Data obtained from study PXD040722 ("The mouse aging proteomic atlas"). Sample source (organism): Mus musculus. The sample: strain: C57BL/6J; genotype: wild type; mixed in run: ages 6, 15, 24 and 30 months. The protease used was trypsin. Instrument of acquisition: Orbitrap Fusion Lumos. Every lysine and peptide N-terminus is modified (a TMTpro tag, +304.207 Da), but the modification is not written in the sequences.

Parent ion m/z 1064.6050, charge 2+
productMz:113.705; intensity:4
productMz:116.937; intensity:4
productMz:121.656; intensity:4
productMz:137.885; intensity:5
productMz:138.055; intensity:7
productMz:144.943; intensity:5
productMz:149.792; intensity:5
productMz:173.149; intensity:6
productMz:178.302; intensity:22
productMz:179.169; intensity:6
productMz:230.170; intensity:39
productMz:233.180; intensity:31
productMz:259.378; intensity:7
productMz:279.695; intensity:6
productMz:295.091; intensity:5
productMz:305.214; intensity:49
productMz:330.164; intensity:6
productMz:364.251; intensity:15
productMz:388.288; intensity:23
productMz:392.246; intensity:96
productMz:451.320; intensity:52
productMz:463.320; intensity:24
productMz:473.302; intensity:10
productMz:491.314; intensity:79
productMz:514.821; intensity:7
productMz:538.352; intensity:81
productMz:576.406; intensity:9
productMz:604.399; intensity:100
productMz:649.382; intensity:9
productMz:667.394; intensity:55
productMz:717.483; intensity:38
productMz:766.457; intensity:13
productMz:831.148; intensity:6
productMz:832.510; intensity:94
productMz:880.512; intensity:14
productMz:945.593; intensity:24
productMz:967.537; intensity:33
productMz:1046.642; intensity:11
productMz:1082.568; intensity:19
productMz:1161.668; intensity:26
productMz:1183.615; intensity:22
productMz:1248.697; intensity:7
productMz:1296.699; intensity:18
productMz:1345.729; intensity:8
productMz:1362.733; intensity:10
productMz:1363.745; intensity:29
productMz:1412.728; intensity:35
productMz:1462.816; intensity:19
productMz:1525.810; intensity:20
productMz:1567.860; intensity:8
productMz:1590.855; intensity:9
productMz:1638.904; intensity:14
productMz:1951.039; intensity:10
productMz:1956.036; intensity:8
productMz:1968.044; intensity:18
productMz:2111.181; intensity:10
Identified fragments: 604.399 (b3); 392.246 (b1); 832.510 (b5); 538.352 (y2); 491.314 (b2); 667.394 (y3); 451.320 (y1); 305.214 (cleaved tag); 717.483 (b4); 967.537 (y6); 1161.668 (b8); 463.320 (a2); 945.593 (b6); 1183.615 (y8); 1082.568 (y7); 1296.699 (y9); 364.251 (a1); 880.512 (y5); 766.457 (y4); 1046.642 (b7); 1362.733 (b10); 473.302 (b2-H2O); 1590.855 (b12); 649.382 (y3-H2O); 576.406 (a3); 1248.697 (b9); 330.164 (DLT internal)
Interpretation: SVLLDLTDSNVESK (0.99)
Modified residues: only the fixed ones
Chemical formula: C80[13C]14H160N18[15N]4O32
Theoretical neutral mass: 2127.1920 Da
Error: +1.6 ppm
Intensity explained: 71%
Cleavages seen: 13 of 13
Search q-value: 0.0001
Protein: CD109 antigen (Cd109, Q8R422)
Residues: 865-878
Measured neutral mass: 2127.195 Da